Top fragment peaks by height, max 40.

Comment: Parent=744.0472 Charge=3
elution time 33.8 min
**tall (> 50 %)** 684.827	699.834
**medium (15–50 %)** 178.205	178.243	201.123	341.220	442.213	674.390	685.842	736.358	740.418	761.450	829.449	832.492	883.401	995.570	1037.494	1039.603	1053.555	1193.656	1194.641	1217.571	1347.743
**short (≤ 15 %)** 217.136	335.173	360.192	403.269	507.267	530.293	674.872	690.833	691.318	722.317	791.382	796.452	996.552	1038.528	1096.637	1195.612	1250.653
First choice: FPYVTQM[+15.9949]PGPTYASSAIGKAK
Conf.: 0.90
Modified residues: oxidation on M7
Monoisotopic mass: 2229.1140 Da
Precursor error: +2.6 ppm
Cleavages seen: 9 of 20
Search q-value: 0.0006
Observed mass: 2229.120 Da
Residues the ladder does not order: F1-V4, T5-Q6, P10-T11, S14-I17, G18-K21
Assignments: 201.123 (y2-NH3) | 217.136 (a2) | 360.192 (int(PYV)) | 403.269 (y4) | 507.267 (b4) | 736.358 (b6) | 761.450 (y8) | 832.492 (y9) | 883.401 (b7) | 995.570 (y10) | 1037.494 (b9) | 1193.656 (y12) | 1217.571 (b11-H2O) | 1250.653 (y13) | 1347.743 (y14)

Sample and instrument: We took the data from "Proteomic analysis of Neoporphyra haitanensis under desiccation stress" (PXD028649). Taxon: Pyropia haitanensis. Freeze-dried thalli lysed in SDT buffer, acetone-precipitated, trypsin-digested, desalted; peptides fractionated and analysed by nano-LC (Easy-nLC 1200, PepMap C18) MS/MS on an Orbitrap Fusion Lumos; label-free quantification. Recorded for this sample: material: thalli; treatment: hydrated (control). Protease: trypsin. Spectra were acquired by HCD fragmentation; the instrument was Orbitrap Fusion Lumos.